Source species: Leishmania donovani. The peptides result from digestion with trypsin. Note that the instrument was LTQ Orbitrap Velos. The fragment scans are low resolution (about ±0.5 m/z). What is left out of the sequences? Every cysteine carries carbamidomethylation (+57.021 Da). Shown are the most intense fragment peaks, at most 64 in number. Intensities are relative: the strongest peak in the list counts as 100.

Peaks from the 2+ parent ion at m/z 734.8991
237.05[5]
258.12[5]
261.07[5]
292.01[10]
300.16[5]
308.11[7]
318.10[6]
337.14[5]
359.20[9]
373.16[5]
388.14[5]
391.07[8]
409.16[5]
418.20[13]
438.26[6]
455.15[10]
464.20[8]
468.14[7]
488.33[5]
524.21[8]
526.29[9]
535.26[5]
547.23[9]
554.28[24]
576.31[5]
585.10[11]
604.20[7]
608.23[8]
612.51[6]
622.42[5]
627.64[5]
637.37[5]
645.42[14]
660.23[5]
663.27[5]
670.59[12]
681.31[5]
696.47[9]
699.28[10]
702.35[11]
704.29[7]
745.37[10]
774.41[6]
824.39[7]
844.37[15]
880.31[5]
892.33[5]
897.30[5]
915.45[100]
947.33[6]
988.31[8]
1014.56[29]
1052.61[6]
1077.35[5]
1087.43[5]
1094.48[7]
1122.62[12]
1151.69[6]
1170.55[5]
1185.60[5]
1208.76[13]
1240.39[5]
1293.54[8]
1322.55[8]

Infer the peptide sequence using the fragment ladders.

From precursor m/z 734.8991 and charge 2+, the neutral mass comes to 1467.784 Da.

In the y series, reading runs from the C-terminus and begins at water plus a proton (19.018):
y? 418.20: +399.18 = a gap that this step does not resolve
y? 547.23: +129.03 = E
y? 745.37: +198.14 = perhaps P + T, or V + V (order unknown)
y? 844.37: +99.00 = V
y? 915.45: +71.08 = A
y? 1014.56: +99.11 = V
y? 1151.69: +137.13 = H
y? 1208.76: +57.07 = G
From: last y ion; to: whole peptide (MH+); difference: 260.03 = perhaps E + M, or F + L/I, or L/I + M(+15.99), or P + Y (order unknown)

The b-ion series, read from the N-terminus, with a start of 1.007 (one proton):
b2 261.07: +260.06 = perhaps E + M, or F + L/I, or L/I + M(+15.99), or P + Y (order unknown)
b3 318.10: +57.03 = G
b4 455.15: +137.05 = H
b5 554.28: +99.13 = V
b? 1122.62: +568.34 = a gap that this step does not resolve
b? 1322.55: +199.93 = perhaps A + E, or L/I + S, or T + V (order unknown)
MH+ - H2O - last b ion: 128.23 = K/Q

The complement of y 418.20 lies 71.02 from b 1122.62: A

These steps get as far as (260.06 Da)GHVAV(198.14 Da)EA(199.93 Da)(K/Q), leaving the gaps open.

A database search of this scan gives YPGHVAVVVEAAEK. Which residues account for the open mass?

- YP: calculated 260.116, observed 260.06
- VV: calculated 198.137, observed 198.14
- AE: calculated 200.080, observed 199.93
Total: 1467.772 Da calculated, 1467.784 Da from the precursor.

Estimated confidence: very strong, 99%
Matched peaks: 258.12: y2-H2O+ | 261.07: b2+ | 300.16: b3-H2O+ | 318.10: b3+ | 373.16: y7++ | 418.20: y4+ | 455.15: b4+ | 526.29: a5+ or b10++ | 547.23: y5+ | 554.28: b5+ | 576.31: y11++ | 745.37: y7+ | 844.37: y8+ | 915.45: y9+ | 1014.56: y10+ | 1122.62: b11+ | 1151.69: y11+ | 1208.76: y12+ | 1322.55: b13+